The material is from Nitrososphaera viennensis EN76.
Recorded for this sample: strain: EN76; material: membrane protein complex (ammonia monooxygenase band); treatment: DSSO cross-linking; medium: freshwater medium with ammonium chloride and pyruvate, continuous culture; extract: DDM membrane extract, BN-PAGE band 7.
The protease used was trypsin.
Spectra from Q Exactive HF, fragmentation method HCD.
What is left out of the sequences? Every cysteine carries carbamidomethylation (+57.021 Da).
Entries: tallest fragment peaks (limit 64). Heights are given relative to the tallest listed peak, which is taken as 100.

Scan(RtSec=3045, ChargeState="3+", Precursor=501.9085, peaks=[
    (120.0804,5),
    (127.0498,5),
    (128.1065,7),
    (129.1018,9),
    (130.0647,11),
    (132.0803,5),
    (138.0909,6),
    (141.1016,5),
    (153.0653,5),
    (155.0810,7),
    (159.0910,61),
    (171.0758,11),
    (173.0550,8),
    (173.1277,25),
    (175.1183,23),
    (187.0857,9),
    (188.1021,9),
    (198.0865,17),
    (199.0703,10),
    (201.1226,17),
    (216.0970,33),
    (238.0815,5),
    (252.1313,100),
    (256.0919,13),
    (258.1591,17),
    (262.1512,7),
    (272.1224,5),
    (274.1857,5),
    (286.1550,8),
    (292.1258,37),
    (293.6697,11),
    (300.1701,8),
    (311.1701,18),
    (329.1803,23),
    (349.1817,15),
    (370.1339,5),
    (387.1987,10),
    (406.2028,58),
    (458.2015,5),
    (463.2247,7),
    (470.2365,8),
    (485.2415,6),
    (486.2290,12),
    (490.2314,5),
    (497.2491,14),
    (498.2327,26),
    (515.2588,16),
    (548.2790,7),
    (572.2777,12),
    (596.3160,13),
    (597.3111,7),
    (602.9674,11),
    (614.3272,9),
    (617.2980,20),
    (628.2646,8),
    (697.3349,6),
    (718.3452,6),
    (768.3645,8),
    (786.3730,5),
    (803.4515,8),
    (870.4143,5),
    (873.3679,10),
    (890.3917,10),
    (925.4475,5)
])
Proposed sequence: QSIWVGDTNPGSSR
Conf.: 99%
Mass error: -5.1 ppm
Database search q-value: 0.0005
From protein: Copper resistance protein CopC/CopD (NVIE_014310, A0A060HR63)
Residues: 630-643
Species: Nitrososphaera viennensis
Explained peaks:
- y5(2+), 252.13
- immonium W, 159.09
- y4, 406.20
- b2, 216.10
- b4-17, 498.23
- SI-28 internal, 173.13
- b3, 329.18
- y1, 175.12
- y6, 617.30
- b3-18, 311.17
- b2-18, 198.09
- SI internal, 201.12
- WV-28 internal, 258.16
- b4, 515.26
- y3, 349.18
- b4-18, 497.25
- b5-18, 596.32
- y5-17, 486.23
- b2-17, 199.07
- SIW internal, 387.20
- y9-17, 873.37
- y9, 890.39
- b5, 614.33
- a2, 188.10
- IW internal, 300.17
- GD internal, 173.06
- WV internal, 286.16
- b7-18, 768.36
- PG internal, 155.08
- y2, 262.15
- y5-18, 485.24
- y7, 718.35
- VGD internal, 272.12
- b7, 786.37
- WVGD internal, 458.20